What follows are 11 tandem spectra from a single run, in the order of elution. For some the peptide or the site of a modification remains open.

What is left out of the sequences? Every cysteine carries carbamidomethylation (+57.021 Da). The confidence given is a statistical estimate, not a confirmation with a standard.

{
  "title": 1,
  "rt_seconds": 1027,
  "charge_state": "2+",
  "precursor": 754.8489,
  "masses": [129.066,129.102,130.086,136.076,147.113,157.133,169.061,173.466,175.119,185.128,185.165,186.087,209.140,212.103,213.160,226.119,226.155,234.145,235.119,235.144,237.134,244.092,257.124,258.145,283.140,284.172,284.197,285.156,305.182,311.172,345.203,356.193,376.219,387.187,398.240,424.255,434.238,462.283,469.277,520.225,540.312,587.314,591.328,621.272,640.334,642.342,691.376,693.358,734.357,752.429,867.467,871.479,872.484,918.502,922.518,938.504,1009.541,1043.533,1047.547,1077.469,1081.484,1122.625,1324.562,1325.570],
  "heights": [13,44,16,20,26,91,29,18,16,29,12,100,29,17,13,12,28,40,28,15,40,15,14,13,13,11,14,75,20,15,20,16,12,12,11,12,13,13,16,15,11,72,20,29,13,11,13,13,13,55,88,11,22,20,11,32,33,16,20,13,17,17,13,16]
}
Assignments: 186.087: b(2) | 129.102: y(1)-H2O | 621.272: y(5) | 169.061: b(2)-NH3 | 147.113: y(1) | 130.086: y(1)-NH3 | 520.225: y(4) | 257.124: b(3) | 734.357: y(6) | 258.145: y(2)-H2O | 387.187: y(3)-H2O
Assignment: NAAIDSSNLTDEEK selected as M+2 (75%); else NAAIDSSN[Deamidated]LTDEEK selected as M+1 (10%)

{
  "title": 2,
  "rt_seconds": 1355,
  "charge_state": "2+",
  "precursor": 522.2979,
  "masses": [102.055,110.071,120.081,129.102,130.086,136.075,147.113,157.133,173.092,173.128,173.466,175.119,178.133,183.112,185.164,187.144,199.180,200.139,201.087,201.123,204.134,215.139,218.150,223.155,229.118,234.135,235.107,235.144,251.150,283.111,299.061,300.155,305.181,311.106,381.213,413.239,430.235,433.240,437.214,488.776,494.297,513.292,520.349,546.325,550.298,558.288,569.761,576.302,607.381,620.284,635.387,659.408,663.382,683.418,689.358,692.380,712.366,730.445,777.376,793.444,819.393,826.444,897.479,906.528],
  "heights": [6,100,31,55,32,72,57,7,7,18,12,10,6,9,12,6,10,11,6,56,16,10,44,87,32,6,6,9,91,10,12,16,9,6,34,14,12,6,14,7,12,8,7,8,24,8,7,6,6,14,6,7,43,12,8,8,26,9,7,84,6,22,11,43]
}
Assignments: -
Assignment: unassigned

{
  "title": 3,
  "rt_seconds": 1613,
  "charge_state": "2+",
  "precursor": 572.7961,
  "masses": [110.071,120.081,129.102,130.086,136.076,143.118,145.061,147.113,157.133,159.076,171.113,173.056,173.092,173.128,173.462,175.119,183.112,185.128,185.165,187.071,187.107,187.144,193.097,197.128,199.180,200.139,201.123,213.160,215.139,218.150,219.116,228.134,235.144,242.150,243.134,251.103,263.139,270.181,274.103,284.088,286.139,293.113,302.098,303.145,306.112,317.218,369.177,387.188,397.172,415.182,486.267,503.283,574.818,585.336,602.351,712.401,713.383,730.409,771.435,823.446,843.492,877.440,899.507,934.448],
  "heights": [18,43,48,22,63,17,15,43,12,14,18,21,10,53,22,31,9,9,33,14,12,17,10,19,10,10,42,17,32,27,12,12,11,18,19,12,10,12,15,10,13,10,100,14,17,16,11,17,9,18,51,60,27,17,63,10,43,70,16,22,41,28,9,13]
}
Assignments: 302.098: b(3) | 730.409: y(7) | 602.351: y(6) | 503.283: y(5) | 129.102: y(1)-H2O | 147.113: y(1) | 713.383: y(7)-NH3 | 201.123: y(2)-NH3 | 843.492: y(8) | 215.139: internal EI-CO | 218.150: y(2) | 130.086: y(1)-NH3 | 173.056: b(2) | 243.134: internal EI | 171.113: internal VA | 415.182: b(4) | 242.150: internal IQ | 387.188: a(4) | 143.118: internal VA-CO | 317.218: y(3) | 145.061: a(2) | 274.103: a(3) | 187.071: internal GE | 159.076: internal GE-CO | 286.139: internal VGE | 228.134: internal QV | 284.088: b(3)-H2O | 712.401: y(7)-H2O | 200.139: y(2)-H2O | 397.172: b(4)-H2O
Assignment: N[Deamidated]GEIQVGEVAK (98%)
Formula: C48H81N13O19 | Calculated mass: 1143.5772 Da | Bonds covered: 8 of 10 | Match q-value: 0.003

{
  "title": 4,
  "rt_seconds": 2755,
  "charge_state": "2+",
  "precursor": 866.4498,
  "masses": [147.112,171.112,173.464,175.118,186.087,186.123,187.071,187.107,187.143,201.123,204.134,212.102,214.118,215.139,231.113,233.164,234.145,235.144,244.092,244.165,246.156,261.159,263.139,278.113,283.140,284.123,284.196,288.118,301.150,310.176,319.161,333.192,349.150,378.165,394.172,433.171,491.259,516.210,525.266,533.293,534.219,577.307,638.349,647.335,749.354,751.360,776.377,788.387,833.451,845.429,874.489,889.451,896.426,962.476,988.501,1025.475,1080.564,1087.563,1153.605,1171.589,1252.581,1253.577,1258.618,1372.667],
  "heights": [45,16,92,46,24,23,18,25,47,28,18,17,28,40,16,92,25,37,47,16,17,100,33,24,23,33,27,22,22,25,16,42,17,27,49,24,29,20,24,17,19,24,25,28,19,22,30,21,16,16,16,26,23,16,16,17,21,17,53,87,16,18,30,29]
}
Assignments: 261.159: b(2) | 233.164: a(2) | 1171.589: y(11) | 147.112: y(1) | 1258.618: y(12) | 776.377: y(7) | 1372.667: y(13) | 647.335: y(6) | 889.451: y(8) | 234.145: y(2) | 525.266: internal PNALE | 283.140: internal PNA | 301.150: internal VNS
Assignment: LFVNSPNALEGNE[Methyl]VSK (85%)
Formula: C76H122N20O26 | Calculated mass: 1730.8839 Da | Bonds covered: 9 of 15 | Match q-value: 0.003

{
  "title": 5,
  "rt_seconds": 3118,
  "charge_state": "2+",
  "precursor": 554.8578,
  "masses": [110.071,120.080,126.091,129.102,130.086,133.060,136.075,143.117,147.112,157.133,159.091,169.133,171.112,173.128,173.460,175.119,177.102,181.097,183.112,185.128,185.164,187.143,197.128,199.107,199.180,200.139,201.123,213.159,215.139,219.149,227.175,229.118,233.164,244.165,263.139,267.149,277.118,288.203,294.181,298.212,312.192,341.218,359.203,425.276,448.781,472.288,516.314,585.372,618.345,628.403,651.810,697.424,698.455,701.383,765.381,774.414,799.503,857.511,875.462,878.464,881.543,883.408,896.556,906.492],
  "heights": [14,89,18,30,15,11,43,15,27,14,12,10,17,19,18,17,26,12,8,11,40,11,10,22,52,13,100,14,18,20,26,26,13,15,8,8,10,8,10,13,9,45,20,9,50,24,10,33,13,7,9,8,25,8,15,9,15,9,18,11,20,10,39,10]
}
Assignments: 199.180: a(2) | 341.218: y(3) | 129.102: y(1)-H2O | 147.112: y(1) | 227.175: b(2) | 881.543: y(9) | 244.165: y(2) | 130.086: y(1)-NH3 | 298.212: b(3) | 697.424: y(7)
Assignment: ILAISLGVPPK selected as M+1 (90%)
Formula: C53H94N12O13 | Calculated mass: 1106.7063 Da | Bonds covered: 6 of 10 | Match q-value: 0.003

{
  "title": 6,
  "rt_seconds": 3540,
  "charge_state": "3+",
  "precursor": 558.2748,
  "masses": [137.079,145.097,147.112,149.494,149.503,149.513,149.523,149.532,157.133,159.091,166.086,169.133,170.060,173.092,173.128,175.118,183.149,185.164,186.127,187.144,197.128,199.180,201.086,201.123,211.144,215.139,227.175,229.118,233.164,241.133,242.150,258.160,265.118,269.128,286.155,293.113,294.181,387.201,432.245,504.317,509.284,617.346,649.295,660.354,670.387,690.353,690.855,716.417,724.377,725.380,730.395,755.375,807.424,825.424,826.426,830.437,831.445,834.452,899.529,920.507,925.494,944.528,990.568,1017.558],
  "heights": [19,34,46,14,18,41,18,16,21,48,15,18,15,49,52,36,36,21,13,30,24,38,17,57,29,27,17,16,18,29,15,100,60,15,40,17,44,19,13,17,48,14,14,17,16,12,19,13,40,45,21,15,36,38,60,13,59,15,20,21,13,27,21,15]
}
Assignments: 265.118: a(2) | 147.112: y(1) | 294.181: y(2) | 690.855: y(11) 2+ isotope | 293.113: b(2) | 504.317: y(4) | 690.353: y(11) 2+
Assignment: YEM[Oxidation]YLHDLSPIFK selected as M+1 (30%)

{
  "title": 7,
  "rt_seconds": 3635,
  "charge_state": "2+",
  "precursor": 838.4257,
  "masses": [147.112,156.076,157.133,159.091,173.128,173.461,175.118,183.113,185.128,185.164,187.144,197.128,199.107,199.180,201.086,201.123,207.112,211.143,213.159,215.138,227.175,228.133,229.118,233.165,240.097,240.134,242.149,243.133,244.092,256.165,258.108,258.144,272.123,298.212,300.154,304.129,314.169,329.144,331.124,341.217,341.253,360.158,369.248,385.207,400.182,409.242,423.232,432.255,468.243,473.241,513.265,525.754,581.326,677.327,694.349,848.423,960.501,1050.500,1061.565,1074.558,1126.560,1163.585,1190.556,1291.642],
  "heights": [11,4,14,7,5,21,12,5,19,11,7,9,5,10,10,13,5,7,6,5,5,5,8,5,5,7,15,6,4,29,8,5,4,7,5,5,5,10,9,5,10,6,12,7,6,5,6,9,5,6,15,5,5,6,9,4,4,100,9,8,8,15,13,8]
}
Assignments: 1050.500: y(9) | 185.128: b(2) | 242.149: b(3) | 513.265: b(5) | 1163.585: y(10) | 157.133: a(2) | 175.118: y(1) | 329.144: internal GE[Methyl]Q | 432.255: y(4) | 694.349: y(6) | 1291.642: y(11) | 385.207: b(4) | 240.134: internal VSA-H2O | 677.327: y(6)-NH3 | 400.182: internal AGE[Methyl]Q | 258.144: internal VSA | 525.754: y(9) 2+ | 272.123: internal AGE[Methyl]
Assignment: IAGE[Methyl]QLPCVFDVSAR (85%)
Formula: C73H118N20O23S | Calculated mass: 1674.8399 Da | Bonds covered: 8 of 14 | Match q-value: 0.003

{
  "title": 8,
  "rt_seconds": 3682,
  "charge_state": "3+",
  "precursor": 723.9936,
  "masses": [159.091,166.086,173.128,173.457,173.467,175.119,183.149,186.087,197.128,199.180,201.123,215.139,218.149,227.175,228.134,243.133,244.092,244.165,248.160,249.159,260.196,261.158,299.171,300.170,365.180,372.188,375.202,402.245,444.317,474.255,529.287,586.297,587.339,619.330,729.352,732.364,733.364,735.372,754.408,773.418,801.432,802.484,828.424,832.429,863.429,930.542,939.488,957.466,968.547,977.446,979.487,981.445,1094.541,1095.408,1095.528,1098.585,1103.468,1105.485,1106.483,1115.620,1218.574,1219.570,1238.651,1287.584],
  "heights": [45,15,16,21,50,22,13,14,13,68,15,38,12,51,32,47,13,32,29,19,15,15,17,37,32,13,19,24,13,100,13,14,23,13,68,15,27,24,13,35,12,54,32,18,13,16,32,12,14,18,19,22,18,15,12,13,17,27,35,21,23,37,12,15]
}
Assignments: 729.352: y(7) | 365.180: y(7) 2+ | 828.424: y(8) | 402.245: y(4) | 175.119: y(1) | 1095.408: b(10)
Assignment: TEADAEGYEEFVVPDDIGGR selected as M+1 (75%)

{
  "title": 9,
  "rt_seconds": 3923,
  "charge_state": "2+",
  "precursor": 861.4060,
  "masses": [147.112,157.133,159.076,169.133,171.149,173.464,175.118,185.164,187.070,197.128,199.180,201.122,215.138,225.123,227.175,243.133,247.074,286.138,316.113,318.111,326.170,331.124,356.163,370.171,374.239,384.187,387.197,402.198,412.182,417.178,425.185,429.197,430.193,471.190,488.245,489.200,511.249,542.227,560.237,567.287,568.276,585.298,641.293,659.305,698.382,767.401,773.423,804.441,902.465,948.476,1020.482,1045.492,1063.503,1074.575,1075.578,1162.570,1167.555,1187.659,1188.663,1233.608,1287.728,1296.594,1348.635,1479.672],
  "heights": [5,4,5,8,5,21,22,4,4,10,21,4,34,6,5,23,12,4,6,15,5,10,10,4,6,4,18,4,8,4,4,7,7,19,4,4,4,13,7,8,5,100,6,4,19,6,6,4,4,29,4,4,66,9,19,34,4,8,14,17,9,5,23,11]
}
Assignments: 585.298: y(5) | 1063.503: y(9) | 215.138: a(2) | 1162.570: y(10) | 948.476: y(8) | 243.133: b(2) | 1348.635: y(12) | 175.118: y(1) | 698.382: y(6) | 471.190: b(4)-H2O | 387.197: y(3) | 1233.608: y(11) | 318.111: internal MDA | 542.227: b(5)-H2O | 247.074: internal MD | 1479.672: y(13) | 356.163: b(3)-H2O | 567.287: y(5)-H2O | 560.237: b(5) | 225.123: b(2)-H2O | 641.293: b(6)-H2O | 568.276: y(5)-NH3 | 159.076: internal DA-CO | 488.245: y(4) | 370.171: y(3)-NH3 | 417.178: internal MDAV | 1045.492: y(9)-H2O | 286.138: internal DAV | 489.200: b(4) | 659.305: b(6) | 187.070: internal DA
Assignment: ELMDAVDSYIPTPDR (99%)
Formula: C74H116N18O27S | Calculated mass: 1720.7978 Da | Bonds covered: 11 of 14 | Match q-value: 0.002

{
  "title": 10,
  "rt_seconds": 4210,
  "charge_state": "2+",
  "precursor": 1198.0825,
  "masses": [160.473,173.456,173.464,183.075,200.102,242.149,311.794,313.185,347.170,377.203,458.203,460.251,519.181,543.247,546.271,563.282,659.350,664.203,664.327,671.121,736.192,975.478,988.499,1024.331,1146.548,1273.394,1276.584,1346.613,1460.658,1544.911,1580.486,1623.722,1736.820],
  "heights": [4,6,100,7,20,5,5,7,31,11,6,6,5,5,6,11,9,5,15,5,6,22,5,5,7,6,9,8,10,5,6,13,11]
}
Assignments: -
Assignment: no reliable match

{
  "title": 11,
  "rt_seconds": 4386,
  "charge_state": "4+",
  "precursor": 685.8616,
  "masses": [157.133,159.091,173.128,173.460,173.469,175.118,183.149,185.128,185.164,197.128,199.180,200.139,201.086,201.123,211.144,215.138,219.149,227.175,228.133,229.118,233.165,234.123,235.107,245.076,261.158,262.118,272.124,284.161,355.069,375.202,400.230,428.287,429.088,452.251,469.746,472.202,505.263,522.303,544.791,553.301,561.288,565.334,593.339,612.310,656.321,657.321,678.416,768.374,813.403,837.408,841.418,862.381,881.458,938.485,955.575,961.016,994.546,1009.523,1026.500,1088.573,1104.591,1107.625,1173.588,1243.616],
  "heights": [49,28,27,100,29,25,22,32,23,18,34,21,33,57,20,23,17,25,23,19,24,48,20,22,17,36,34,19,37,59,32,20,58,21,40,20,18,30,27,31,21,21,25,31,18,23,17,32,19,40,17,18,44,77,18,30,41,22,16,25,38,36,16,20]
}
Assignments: 938.485: y(8) | 157.133: a(2) | 469.746: y(8) 2+ | 185.128: b(2) | 961.016: y(18) 2+ | 657.321: b(7) isotope | 1009.523: y(9) | 1243.616: y(11) | 505.263: y(9) 2+ | 656.321: b(7)
Assignment: AIAEAEAYPGPSLIIAYAPCINHGIK selected as M+1 (50%); else AIAEAEAYPGPSLIIAYAPCINHGLK selected as M+1 (10%)

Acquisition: Digestion protease: trypsin. Instrument = Orbitrap Fusion; fragmentation = HCD.